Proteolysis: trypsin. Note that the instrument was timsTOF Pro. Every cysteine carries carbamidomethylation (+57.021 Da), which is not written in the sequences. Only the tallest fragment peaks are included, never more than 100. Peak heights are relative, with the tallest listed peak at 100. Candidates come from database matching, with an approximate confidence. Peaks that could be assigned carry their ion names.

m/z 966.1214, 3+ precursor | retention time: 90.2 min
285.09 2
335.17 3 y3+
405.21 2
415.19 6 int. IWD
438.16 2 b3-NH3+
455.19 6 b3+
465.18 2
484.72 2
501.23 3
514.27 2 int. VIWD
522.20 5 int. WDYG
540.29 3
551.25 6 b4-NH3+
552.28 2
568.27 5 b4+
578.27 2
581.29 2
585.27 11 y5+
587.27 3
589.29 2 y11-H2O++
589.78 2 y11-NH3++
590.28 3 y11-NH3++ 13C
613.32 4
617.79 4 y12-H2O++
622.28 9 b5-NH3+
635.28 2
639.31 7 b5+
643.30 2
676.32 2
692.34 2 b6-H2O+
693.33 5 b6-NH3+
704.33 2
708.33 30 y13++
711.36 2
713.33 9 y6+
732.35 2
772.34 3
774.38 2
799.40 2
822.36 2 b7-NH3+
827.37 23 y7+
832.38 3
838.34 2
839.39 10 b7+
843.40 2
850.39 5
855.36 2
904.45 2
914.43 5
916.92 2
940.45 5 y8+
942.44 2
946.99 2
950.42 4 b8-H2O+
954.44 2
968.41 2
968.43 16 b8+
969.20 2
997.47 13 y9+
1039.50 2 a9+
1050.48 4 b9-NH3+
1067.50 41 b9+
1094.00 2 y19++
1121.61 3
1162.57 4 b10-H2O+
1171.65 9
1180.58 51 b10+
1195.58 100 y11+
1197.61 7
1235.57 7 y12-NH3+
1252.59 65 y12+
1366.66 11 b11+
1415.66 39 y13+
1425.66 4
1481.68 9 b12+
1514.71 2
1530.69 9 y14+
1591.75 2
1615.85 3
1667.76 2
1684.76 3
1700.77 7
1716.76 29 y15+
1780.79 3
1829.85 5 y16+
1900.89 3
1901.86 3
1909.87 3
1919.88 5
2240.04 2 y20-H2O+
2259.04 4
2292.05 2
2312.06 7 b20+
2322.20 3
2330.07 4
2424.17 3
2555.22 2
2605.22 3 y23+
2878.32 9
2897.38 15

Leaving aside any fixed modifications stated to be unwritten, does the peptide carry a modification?
No, nothing to report.

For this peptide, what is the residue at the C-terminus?
Lysine, K.

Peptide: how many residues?
25 residues long.

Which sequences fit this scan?
1. QYYIAAEEVIWDYGPTGINQYSGMK: almost certain, 99%

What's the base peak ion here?
You are looking at y11+ at m/z 1195.58, which corresponds to the last 11 residues (PTGINQYSGMK), charge 1+.

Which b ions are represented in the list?
b3, b4, b5, b7, b8, b9, b10, b11, b12 and b20.

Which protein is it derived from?
ferroxidase (LOC109053366, A0A9Q9XP81, Cyprinus carpio), residues 376 to 400 (other genes whose proteins hold it: 18).